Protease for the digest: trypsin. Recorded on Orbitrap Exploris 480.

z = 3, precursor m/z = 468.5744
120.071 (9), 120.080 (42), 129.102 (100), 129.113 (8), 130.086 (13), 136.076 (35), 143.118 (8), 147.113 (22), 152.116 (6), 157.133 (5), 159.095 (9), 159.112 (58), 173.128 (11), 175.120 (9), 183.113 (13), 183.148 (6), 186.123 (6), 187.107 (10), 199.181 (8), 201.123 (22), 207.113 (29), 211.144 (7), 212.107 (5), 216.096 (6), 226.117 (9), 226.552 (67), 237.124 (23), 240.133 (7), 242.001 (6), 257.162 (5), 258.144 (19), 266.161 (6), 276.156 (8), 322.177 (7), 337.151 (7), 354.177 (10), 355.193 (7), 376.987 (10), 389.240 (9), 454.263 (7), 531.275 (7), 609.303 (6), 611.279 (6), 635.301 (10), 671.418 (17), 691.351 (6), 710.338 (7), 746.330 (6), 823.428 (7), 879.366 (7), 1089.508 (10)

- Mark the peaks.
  {"147.113": "y1", "276.156": "y2", "389.240": "y3", "635.301": "y5", "879.366": "y7", "1089.508": "y9", "609.303": "y10++", "187.107": "b2", "129.102": "y1-H2O", "130.086": "y1-NH3", "258.144": "y2-H2O", "746.330": "y6-H2O", "159.112": "a2", "454.263": "int. KPLD"}

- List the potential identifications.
  SVKPLDEDMLEK, 99%

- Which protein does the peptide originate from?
  1-deoxy-D-xylulose-5-phosphate synthase (dxs, H9U9M2), residues 535 to 546.

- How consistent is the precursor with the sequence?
  With a calculated m/z of 468.5744, the error comes to 0.0 ppm.